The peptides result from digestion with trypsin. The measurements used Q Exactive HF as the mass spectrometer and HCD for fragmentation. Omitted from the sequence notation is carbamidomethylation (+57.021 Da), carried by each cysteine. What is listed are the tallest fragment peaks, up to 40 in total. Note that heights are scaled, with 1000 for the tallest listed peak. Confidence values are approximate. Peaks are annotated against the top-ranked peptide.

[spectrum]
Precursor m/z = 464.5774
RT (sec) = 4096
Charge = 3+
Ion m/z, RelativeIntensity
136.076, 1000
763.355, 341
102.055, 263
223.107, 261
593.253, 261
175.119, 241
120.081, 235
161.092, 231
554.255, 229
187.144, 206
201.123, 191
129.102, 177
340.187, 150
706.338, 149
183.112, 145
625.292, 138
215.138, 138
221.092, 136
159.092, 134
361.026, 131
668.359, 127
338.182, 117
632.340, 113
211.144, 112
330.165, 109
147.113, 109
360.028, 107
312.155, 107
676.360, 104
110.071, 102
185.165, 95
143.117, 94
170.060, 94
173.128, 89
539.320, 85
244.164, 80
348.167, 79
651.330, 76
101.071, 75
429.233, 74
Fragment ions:
- 175.119: y1 +R
- 338.182: y2 +Y
- 554.255: y4 +SE
- 625.292: y5 +A
- 211.144: b2 +IP
- 539.320: b5 +TQV
- 668.359: b6 +E
- 651.330: b6-NH3
- 101.071: imm. Q
- 102.055: imm. E
- 136.076: imm. Y
Putative peptide: IPTQVEVASEYR
Match probability: 0.99
Alternatives: none
Formula: C61H98N16O21
Explained intensity: 37%
Backbone bonds with an ion: 7 of 11